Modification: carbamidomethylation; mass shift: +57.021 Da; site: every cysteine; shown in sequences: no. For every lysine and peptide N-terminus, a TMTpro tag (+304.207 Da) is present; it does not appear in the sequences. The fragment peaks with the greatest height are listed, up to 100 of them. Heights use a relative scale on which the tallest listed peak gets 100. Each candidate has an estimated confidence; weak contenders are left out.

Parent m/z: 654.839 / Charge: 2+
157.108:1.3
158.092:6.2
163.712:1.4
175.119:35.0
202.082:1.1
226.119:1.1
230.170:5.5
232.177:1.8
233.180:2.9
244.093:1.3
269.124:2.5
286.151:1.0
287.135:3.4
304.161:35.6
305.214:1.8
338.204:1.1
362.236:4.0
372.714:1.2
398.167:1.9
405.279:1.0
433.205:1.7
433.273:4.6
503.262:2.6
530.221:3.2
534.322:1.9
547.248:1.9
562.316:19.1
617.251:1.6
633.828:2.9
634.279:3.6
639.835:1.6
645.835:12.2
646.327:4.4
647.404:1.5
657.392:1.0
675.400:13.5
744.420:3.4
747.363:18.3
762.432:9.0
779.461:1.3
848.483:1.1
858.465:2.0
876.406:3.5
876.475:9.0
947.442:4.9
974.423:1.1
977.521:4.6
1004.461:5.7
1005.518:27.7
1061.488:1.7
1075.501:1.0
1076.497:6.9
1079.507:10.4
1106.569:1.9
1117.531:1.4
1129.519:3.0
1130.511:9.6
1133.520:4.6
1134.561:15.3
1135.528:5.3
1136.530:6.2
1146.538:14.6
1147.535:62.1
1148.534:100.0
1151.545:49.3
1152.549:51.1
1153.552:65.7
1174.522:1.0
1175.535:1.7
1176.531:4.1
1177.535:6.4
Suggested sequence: GAELTNDER
Match confidence: more likely than not
Ions assigned: 157.108 [y1-H2O], 158.092 [y1-NH3], 175.119 [y1], 286.151 [y2-H2O], 287.135 [y2-NH3], 304.161 [y2], 305.214 [intact tag], 362.236 [b1], 405.279 [a2], 433.273 [b2], 534.322 [a3], 562.316 [b3], 617.251 [y5-NH3], 634.279 [y5], 645.835 [precursor-H2O 2+], 646.327 [precursor-NH3 2+], 647.404 [a4], 657.392 [b4-H2O], 675.400 [b4], 747.363 [y6], 876.406 [y7], 947.442 [y8], 977.521 [a7], 1005.518 [b7], 1106.569 [a8], 1117.531 [b8-NH3], 1134.561 [b8]

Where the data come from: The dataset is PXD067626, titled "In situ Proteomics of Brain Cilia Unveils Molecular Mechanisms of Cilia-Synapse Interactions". The biological source of the sample is Mus musculus. Sample conditions: extract: streptavidin-enriched biotinylated proteins; fraction: fraction 1. Digestion protease: trypsin. Fragmented using HCD.